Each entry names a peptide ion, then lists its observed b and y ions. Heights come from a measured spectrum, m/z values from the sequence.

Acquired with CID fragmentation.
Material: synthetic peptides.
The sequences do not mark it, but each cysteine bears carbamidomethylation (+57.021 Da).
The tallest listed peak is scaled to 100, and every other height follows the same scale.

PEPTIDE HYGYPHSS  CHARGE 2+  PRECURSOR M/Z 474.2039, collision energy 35
193.082 7 y(2)
261.111 2 b(4)²⁺
301.130 47 b(2)
309.637 2 b(5)²⁺
324.143 1 y(6)²⁺
330.141 4 y(3)
358.151 3 b(3)
378.167 90 b(6)²⁺
405.674 3 y(7)²⁺
421.683 100 b(7)²⁺
427.194 19 y(4)
521.214 15 b(4)
590.257 5 y(5)
618.267 23 b(5)
647.278 43 y(6)
755.326 15 b(6)
810.342 18 y(7)
842.358 1 b(7)

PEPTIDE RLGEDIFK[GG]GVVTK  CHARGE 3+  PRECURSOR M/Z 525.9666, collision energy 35
248.160 9 y(2)
270.192 1 b(2)
342.687 2 b(6)²⁺
347.229 12 y(3)
373.232 14 y(6)²⁺
416.222 1 b(7)²⁺
446.766 47 y(7)²⁺
456.257 5 b(4)
503.319 100 y(5)
537.291 7 b(8)²⁺
560.822 2 y(9)²⁺
565.801 2 b(9)²⁺
571.283 45 b(5)
615.336 9 b(10)²⁺
664.870 12 b(11)²⁺
684.367 44 b(6)
710.396 1 y(12)²⁺
715.394 13 b(12)²⁺
745.457 19 y(6)
831.436 23 b(7)
892.525 9 y(7)

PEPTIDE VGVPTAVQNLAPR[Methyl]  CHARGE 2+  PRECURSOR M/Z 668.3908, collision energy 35
286.187 9 y(2)
357.224 5 y(3)
470.309 1 y(4)
525.303 3 b(6)
540.812 100 y(10)²⁺
584.352 3 y(5)
590.346 6 y(11)²⁺
624.372 4 b(7)
712.410 7 y(6)
752.430 2 b(8)
811.478 7 y(7)
882.516 3 y(8)
979.557 4 b(10)
983.563 2 y(9)
1050.594 8 b(11)
1080.616 9 y(10)

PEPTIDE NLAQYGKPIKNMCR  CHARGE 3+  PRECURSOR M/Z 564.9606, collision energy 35
228.134 7 b(2)
299.171 4 b(3)
427.230 1 b(4)
459.736 7 y(7)²⁺
466.190 2 y(3)
523.784 1 y(8)²⁺
552.294 13 y(9)²⁺
557.324 1 b(10)²⁺
580.233 4 y(4)
590.293 1 b(5)
633.826 21 y(10)²⁺
697.855 25 y(11)²⁺
708.328 2 y(5)
733.374 100 y(12)²⁺
789.916 3 y(13)²⁺
918.465 2 y(7)

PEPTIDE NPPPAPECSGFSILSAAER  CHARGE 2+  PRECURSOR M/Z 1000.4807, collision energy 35
846.468 3 y(8)
894.933 100 y(17)²⁺
943.459 40 y(18)²⁺
1297.620 1 y(12)
1523.716 6 y(14)
1691.806 3 y(16)
1788.859 4 y(17)

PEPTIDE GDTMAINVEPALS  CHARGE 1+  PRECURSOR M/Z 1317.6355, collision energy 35
387.224 3 y(4)
476.181 2 b(5)
516.266 4 y(5)
589.265 3 b(6)
615.335 2 y(6)
703.308 3 b(7)
729.378 10 y(7)
802.376 23 b(8)
842.462 5 y(8)
913.499 40 y(9)
931.419 69 b(9)
1028.472 2 b(10)
1044.539 2 y(10)
1099.509 16 b(11)
1212.593 100 b(12)

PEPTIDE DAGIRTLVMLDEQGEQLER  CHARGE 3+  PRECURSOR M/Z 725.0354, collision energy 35
244.093 1 b(3)
304.162 25 y(2)
357.177 3 b(4)
413.743 5 b(8)²⁺
417.246 30 y(3)
430.217 9 y(7)²⁺
479.263 12 b(9)²⁺
494.738 9 y(8)²⁺
513.278 6 b(5)
535.805 31 b(10)²⁺
545.304 39 y(4)
552.252 7 y(9)²⁺
593.318 18 b(11)²⁺
608.794 13 y(10)²⁺
614.326 3 b(6)
657.840 22 b(12)²⁺
674.347 42 y(5)
731.368 52 y(6)
750.380 13 b(14)²⁺
780.390 1 y(13)²⁺
814.901 36 b(15)²⁺
826.478 46 b(8)
830.914 3 y(14)²⁺
859.427 29 y(7)
878.930 49 b(16)²⁺
908.965 6 y(15)²⁺
935.472 79 b(17)²⁺
957.519 39 b(9)
965.507 5 y(16)²⁺
988.469 16 y(8)
994.018 4 y(17)²⁺
999.994 100 b(18)²⁺
1070.603 30 b(10)
1103.496 22 y(9)
1185.630 11 b(11)
1216.580 4 y(10)
1314.672 6 b(12)
1347.621 2 y(11)

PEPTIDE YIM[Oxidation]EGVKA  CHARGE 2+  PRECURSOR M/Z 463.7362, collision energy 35
218.150 14 y(2)
277.155 21 b(2)
317.218 2 y(3)
325.663 3 y(6)²⁺
374.240 8 y(4)
382.205 6 y(7)²⁺
419.212 5 b(7)²⁺
424.190 11 b(3)
503.282 15 y(5)
553.233 4 b(4)
610.254 3 b(5)
650.318 100 y(6)
709.323 28 b(6)
763.402 7 y(7)
837.417 2 b(7)

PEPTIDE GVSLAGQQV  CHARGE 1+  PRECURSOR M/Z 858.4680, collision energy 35
357.213 4 b(4)
374.203 4 y(3)
428.250 10 b(5)
431.225 8 y(4)
485.272 8 b(6)
502.262 23 y(5)
613.330 34 b(7)
615.346 22 y(6)
702.378 46 y(7)
741.389 100 b(8)
801.446 2 y(8)

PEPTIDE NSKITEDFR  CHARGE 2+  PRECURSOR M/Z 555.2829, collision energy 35
175.119 4 y(1)
272.658 2 b(5)²⁺
322.187 100 y(2)
330.177 26 b(3)
390.698 1 y(6)²⁺
437.214 11 y(3)
443.261 49 b(4)
454.745 2 y(7)²⁺
498.261 26 y(8)²⁺
544.309 11 b(5)
566.257 9 y(4)
667.305 71 y(5)
673.352 7 b(6)
780.389 96 y(6)
788.378 60 b(7)
935.447 4 b(8)
995.516 1 y(8)